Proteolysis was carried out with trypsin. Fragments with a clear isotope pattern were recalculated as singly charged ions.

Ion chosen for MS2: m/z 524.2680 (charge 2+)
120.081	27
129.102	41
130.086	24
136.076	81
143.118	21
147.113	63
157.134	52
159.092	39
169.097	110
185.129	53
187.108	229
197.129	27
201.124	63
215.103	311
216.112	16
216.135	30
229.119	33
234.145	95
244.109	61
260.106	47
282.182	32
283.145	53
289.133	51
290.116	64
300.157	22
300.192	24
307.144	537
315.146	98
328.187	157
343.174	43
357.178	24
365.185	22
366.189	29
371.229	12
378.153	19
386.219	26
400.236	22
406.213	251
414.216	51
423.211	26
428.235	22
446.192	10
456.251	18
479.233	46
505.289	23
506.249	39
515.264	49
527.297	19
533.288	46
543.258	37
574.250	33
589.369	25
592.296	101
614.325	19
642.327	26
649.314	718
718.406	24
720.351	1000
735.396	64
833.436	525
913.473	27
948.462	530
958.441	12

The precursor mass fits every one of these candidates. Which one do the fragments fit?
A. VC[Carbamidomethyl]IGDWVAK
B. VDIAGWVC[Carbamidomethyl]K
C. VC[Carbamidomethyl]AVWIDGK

Pick B, VDIAGWVC[Carbamidomethyl]K. Totals of matched b and y ions: 3 for A, 12 for B and 3 for C.

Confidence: 0.99
Ions assigned:
mz,ion
129.102,y1-H2O
130.086,y1-NH3
147.113,y1
157.134,IA-CO internal
159.092,Imm-W
185.129,IA internal
187.108,a2
201.124,DI-CO internal
215.103,b2
216.112,GW-CO internal
229.119,DI internal
244.109,GW internal
260.106,VC[Carbamidomethyl] internal
289.133,y2-H2O
290.116,y2-NH3
300.157,DIA internal
300.192,a3
307.144,y2
315.146,AGW internal
328.187,b3
343.174,GWV internal
357.178,DIAG internal
406.213,y3
414.216,AGWV internal
456.251,b5
515.264,prec-H2O^2+
592.296,y4
642.327,b6
649.314,y5
720.351,y6
833.436,y7
948.462,y8